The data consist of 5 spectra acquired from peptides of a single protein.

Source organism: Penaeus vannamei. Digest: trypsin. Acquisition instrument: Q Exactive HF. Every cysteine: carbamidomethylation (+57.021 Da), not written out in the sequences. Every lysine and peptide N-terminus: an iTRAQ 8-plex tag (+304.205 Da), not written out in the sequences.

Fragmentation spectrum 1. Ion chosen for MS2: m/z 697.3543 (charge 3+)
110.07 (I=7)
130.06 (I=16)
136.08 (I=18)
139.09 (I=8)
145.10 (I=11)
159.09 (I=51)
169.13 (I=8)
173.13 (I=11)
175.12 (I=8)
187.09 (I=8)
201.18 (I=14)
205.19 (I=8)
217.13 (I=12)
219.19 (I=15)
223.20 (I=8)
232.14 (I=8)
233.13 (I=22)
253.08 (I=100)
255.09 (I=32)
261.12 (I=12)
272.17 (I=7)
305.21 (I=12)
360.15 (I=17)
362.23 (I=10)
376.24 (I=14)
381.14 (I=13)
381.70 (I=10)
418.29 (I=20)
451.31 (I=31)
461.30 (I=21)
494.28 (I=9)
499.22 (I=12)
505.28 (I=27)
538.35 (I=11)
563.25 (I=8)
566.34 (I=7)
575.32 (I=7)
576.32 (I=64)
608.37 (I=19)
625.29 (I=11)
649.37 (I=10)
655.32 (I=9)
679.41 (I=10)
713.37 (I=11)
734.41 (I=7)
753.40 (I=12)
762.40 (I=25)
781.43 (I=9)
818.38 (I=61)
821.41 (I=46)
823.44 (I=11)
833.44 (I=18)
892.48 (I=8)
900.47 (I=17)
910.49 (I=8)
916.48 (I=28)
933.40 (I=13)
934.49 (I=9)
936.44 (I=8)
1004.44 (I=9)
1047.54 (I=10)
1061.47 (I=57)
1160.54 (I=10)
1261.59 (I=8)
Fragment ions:
mz,ion
136.08,imm. Y
175.12,y1
232.14,y2
362.23,b1
461.30,b2
608.37,b3
625.29,y5
679.41,b4
821.41,y7
892.48,b7-H2O
910.49,b7
936.44,y8
Match: GVFASGSPFDPVTYEGR - 0.99

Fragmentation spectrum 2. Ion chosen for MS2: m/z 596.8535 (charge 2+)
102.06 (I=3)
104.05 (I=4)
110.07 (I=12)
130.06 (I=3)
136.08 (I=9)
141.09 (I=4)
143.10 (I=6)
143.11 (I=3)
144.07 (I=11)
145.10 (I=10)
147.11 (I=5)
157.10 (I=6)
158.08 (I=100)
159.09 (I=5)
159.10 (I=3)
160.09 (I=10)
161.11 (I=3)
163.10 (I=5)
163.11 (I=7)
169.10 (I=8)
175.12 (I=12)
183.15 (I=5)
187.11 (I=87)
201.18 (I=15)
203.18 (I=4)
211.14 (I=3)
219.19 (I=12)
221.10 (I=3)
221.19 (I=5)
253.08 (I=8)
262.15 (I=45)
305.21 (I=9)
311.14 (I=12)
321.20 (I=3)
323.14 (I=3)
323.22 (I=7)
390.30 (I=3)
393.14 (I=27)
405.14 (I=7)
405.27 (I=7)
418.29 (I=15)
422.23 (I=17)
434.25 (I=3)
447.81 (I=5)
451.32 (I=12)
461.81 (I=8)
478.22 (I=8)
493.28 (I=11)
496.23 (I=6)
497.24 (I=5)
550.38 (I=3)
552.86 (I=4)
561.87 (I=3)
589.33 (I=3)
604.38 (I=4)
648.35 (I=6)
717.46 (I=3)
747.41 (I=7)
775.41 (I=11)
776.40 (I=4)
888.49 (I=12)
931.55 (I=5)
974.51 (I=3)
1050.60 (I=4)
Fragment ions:
mz,ion
159.09,imm. W
175.12,y1
262.15,y2
390.30,a1
418.29,b1
589.33,y5
604.38,b2
717.46,b3
775.41,y6
931.55,b5
Match: IWLVDSR - 0.90

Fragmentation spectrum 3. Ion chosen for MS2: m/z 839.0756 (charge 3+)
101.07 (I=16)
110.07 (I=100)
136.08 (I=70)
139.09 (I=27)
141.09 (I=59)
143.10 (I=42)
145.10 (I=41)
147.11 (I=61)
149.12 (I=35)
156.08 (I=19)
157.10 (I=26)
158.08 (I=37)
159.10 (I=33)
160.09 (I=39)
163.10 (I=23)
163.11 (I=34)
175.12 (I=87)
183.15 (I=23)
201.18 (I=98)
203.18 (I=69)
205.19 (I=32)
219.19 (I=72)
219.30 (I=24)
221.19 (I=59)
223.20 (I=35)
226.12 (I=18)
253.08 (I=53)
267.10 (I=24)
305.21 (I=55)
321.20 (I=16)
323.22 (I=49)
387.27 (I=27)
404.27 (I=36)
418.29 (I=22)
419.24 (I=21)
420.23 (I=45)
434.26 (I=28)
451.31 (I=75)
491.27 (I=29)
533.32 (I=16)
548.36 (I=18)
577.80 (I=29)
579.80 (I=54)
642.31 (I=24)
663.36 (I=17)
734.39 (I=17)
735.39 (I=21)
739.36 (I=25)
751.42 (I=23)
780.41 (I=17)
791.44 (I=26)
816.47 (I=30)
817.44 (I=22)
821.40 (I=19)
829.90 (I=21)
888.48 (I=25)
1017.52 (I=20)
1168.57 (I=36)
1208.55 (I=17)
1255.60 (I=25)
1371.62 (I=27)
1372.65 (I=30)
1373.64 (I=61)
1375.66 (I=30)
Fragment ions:
mz,ion
110.07,imm. H
175.12,y1
387.27,y3
434.26,b1
533.32,b2
577.80,b7++
642.31,b8++
751.42,b4
888.48,b5
1017.52,b6
1168.57,y10-CH4SO
Match: EVFAHEHEPM[Oxidation]DDLEEIVR - 0.99

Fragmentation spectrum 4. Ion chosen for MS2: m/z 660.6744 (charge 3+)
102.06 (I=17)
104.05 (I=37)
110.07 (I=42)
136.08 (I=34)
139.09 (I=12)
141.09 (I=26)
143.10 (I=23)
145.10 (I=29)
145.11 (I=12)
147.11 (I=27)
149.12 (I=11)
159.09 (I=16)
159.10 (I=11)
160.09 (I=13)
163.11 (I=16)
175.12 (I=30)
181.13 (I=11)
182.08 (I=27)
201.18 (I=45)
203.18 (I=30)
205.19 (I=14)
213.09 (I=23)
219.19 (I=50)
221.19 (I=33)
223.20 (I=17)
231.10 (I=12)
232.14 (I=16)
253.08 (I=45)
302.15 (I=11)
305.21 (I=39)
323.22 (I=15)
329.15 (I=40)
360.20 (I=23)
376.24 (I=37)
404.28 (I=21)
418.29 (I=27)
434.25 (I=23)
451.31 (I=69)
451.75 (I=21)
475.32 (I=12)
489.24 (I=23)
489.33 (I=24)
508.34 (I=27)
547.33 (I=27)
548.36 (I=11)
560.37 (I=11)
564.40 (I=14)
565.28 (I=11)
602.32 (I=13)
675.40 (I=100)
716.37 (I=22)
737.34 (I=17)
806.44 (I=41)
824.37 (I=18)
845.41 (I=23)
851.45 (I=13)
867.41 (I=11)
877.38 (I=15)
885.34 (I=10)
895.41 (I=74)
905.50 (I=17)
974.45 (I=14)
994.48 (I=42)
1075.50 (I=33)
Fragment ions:
mz,ion
102.06,imm. E
104.05,imm. M
175.12,y1
232.14,y2
360.20,y3
489.24,y4
489.33,b2
560.37,b3
602.32,y5
675.40,b4
716.37,y6
737.34,y13-H2O++
806.44,b5
845.41,y7
905.50,b6
974.45,y8
1075.50,y9
Match: ALADMVTEENLEQGR - 0.99

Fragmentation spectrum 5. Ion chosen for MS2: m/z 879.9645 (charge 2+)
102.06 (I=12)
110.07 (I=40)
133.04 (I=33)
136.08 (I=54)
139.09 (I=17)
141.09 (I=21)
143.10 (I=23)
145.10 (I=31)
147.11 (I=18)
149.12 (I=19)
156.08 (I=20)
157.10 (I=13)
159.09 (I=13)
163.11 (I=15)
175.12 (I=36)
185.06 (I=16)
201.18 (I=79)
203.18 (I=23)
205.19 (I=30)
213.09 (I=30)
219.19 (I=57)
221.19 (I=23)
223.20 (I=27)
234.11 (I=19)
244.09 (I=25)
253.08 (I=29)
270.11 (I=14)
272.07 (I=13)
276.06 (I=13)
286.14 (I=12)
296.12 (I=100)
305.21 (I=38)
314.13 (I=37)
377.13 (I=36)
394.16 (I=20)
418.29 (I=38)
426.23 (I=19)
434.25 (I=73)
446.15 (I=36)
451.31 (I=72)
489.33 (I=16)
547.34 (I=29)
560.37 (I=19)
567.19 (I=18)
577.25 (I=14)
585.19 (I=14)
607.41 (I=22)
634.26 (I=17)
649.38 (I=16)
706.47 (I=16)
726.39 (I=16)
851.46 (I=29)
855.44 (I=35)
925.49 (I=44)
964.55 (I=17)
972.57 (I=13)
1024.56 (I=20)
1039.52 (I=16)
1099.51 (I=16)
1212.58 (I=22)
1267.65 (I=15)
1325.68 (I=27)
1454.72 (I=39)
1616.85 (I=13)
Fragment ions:
mz,ion
102.06,imm. E
136.08,imm. Y
175.12,y1
434.25,b1
547.34,b2
726.39,y6
855.44,y7
1099.51,y9
1212.58,y10
1325.68,y11
Match: ELLEDEFYIGAR - 0.99
Likely interfering peptide: IAASYDVQDFIAGTGDEEK, 3+, precursor 879.79. Ions: b2 489.33, b3 560.37, b6 925.49, b7 1024.56, y7 1039.52, b9 1267.65

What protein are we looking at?
Malic enzyme (C7M84_009761, A0A423T5V2).

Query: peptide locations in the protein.
ELLEDEFYIGAR (256-267), IWLVDSR (386-392), EVFAHEHEPMDDLEEIVR (409-426), GVFASGSPFDPVTYEGR (485-501), ALADMVTEENLEQGR (540-554).

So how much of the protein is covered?
11% of the protein: 69 of 627 residues.